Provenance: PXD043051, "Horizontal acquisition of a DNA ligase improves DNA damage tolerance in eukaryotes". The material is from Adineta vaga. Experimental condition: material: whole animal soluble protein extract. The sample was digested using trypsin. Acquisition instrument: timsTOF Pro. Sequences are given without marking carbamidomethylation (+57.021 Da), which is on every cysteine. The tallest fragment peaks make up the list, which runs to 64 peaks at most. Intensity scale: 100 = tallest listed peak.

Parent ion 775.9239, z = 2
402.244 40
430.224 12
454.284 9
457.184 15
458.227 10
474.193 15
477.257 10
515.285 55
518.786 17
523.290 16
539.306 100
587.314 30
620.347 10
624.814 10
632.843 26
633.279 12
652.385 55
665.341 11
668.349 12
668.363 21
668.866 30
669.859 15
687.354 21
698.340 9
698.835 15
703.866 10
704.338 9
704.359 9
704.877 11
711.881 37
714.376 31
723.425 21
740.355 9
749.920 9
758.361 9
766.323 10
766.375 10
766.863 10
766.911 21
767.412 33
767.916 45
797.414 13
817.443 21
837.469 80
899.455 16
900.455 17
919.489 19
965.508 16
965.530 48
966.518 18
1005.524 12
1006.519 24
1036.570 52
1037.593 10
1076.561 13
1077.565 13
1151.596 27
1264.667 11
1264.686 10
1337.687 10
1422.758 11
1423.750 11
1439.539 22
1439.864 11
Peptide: KSALDAQNALHNLR
Match confidence: very high, 99%
Calculated monoisotopic mass: 1549.8325 Da
Precursor error: +0.5 ppm
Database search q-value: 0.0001
Observed mass: 1549.833 Da
Peaks accounted for: 402.244 is y3+; 515.285 is b5+; 518.786 is y9++; 539.306 is y4+; 632.843 is y11++; 652.385 is y5+; 668.363 is y12++; 668.866 is y12++ isotope; 711.881 is y13++; 714.376 is b7+; 723.425 is y6+; 766.911 is precursor-H2O++; 767.412 is precursor-NH3++; 767.916 is precursor-NH3++ isotope; 837.469 is y7+; 899.455 is b9+; 900.455 is b9+ isotope; 965.530 is y8+; 1036.570 is y9+; 1151.596 is y10+; 1264.667 is y11+; 1422.758 is y13+; 1423.750 is y13+ isotope